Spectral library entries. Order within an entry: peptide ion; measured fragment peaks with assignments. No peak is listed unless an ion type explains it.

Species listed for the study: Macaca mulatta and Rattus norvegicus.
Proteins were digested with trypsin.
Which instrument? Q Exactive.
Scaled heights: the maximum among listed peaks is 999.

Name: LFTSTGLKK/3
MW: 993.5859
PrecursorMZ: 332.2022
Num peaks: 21
74.060 182 y1 2+
84.081 173 imm K-NH3
86.097 999 imm L/I
120.081 987 imm F
129.102 358 y1-H2O
130.086 57 y1-NH3
147.112 99 y1
161.091 110 internal-TS-CO
189.086 47 internal-TS
221.128 182 internal-FT-CO
231.111 30 internal-FT-H2O
233.164 146 a2
242.186 31 internal-LK
249.122 60 internal-FT
275.207 105 y2
367.723 38 y7 2+
432.248 31 y8-H2O 2+
445.311 105 y4
546.357 142 y5
633.389 271 y6
734.440 122 y7
Confidence in the match: 99%

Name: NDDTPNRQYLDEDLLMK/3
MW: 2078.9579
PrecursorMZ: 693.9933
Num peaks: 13
147.113 663 y1
202.082 306 a2
230.077 657 b2
278.152 685 y2
345.103 264 b3
391.238 330 y3
504.322 320 y4
748.390 315 y6
817.915 900 y13 2+
863.423 999 y7
868.427 342 y14 2+
925.950 335 y15 2+
976.498 386 y8
Confidence in the match: 99%

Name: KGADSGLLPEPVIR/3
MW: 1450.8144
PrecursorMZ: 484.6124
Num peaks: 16
120.081 629 b3-H2O 2+
175.119 302 y1
199.107 310 internal-PE-CO
227.102 293 internal-PE
242.665 134 y4 2+
355.712 191 y6 2+
372.188 74 b4
467.301 71 y4-NH3
516.239 206 b6
601.327 139 a7
611.311 97 b7-H2O
613.365 115 y5
629.323 780 b7
710.418 999 y6
714.414 74 a8
742.408 287 b8
Confidence in the match: 99%